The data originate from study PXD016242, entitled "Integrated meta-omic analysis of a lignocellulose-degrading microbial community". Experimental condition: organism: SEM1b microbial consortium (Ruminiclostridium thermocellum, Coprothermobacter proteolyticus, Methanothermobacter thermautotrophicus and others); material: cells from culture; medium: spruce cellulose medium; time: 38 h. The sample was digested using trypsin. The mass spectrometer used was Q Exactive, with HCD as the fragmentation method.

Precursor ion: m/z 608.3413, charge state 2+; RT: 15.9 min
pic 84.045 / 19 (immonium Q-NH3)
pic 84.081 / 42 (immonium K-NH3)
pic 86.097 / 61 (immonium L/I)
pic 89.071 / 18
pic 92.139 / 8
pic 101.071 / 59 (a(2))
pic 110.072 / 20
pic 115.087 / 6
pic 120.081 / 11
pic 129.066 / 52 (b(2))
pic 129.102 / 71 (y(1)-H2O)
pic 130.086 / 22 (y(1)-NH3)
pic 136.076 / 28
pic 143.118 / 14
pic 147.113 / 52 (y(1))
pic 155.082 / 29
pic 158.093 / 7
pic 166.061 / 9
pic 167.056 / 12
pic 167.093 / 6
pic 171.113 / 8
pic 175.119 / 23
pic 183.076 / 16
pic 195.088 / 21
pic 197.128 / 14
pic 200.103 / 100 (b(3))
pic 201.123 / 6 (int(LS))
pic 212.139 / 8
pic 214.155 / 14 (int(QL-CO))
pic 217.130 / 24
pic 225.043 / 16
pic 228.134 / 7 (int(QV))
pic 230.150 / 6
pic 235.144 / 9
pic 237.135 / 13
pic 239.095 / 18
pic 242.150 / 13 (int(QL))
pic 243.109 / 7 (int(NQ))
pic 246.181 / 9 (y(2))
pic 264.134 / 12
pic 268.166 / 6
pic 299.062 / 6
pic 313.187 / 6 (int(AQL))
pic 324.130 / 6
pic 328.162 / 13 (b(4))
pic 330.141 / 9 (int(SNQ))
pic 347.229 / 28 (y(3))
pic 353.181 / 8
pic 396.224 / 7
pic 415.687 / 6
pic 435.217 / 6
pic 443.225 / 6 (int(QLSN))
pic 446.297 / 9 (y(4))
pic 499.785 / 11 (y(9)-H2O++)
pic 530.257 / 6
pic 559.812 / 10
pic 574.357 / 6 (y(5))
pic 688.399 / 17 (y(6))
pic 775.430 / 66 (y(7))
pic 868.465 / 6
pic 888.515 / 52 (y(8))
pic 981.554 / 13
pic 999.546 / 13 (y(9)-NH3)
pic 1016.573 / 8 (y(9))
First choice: GAAQLSNQVTVK - 0.99
Modified residues: none
Molecular formula: C51H90N16O18
Theoretical neutral mass: 1214.6619 Da
Error: +5.1 ppm
Explained intensity: 64%
Cleavages seen: 10 of 11
Source protein: Tetratricopeptide TPR_1 repeat-containing protein (Cthe_1383, A3DF86)
Species: Acetivibrio thermocellus
Measured neutral mass: 1214.668 Da